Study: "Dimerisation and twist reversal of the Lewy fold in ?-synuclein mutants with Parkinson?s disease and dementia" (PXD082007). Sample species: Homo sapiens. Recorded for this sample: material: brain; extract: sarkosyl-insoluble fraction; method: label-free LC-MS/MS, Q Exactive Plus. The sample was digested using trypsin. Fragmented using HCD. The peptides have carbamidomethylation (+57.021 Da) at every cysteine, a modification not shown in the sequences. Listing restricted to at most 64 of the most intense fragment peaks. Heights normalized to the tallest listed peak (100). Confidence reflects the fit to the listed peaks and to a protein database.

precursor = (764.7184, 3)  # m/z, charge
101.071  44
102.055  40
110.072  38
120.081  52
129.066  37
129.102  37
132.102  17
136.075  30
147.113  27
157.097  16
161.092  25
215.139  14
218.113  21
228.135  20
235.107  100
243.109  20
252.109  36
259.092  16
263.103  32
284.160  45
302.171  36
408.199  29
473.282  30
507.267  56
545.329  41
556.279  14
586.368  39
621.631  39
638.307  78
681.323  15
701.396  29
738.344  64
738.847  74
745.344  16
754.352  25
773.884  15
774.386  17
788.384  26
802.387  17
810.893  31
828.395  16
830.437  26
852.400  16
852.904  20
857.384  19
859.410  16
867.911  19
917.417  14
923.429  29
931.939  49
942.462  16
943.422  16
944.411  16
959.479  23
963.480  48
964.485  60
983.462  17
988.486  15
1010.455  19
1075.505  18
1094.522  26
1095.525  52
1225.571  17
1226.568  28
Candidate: NHGVVMPDANKENTLNQLVGAA
Chance of being right: 0.99
Formula: C96H158N30O33S | Error: +0.2 ppm | Explained intensity: 30% | Bonds covered: 11 of 21 | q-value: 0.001 | Source protein: Methylmalonate-semialdehyde/malonate-semialdehyde dehydrogenase [acylating], mitochondrial (ALDH6A1, Q02252) | Location: 288-309 | Protein's organism: Homo sapiens | Cleavage: one end was not made by the enzyme
Matched peaks:
101.071  44 imm(Q)
102.055  40 imm(E)
110.072  38 imm(H)
120.081  52 ?
129.066  37 ?
129.102  37 ?
132.102  17 ?
136.075  30 ?
147.113  27 ?
157.097  16 ?
161.092  25 y_2
215.139  14 ?
218.113  21 y_3
228.135  20 internal-VGA
235.107  100 ?
243.109  20 ?
252.109  36 b_2
259.092  16 ?
263.103  32 ?
284.160  45 ?
302.171  36 ?
408.199  29 b_4
473.282  30 ?
507.267  56 b_5
545.329  41 ?
556.279  14 ?
586.368  39 ?
621.631  39 ?
638.307  78 b_6
681.323  15 ?
701.396  29 ?
738.344  64 ?
738.847  74 ?
745.344  16 b_14-H2O^2
754.352  25 b_14^2
773.884  15 ?
774.386  17 ?
788.384  26 ?
802.387  17 b_15-NH3^2
810.893  31 b_15^2
828.395  16 ?
830.437  26 ?
852.400  16 ?
852.904  20 ?
857.384  19 ?
859.410  16 ?
867.911  19 b_16^2
917.417  14 ?
923.429  29 b_17-NH3^2
931.939  49 b_17^2
942.462  16 ?
943.422  16 ?
944.411  16 ?
959.479  23 ?
963.480  48 ?
964.485  60 ?
983.462  17 ?
988.486  15 b_18^2
1010.455  19 ?
1075.505  18 ?
1094.522  26 ?
1095.525  52 ?
1225.571  17 ?
1226.568  28 ?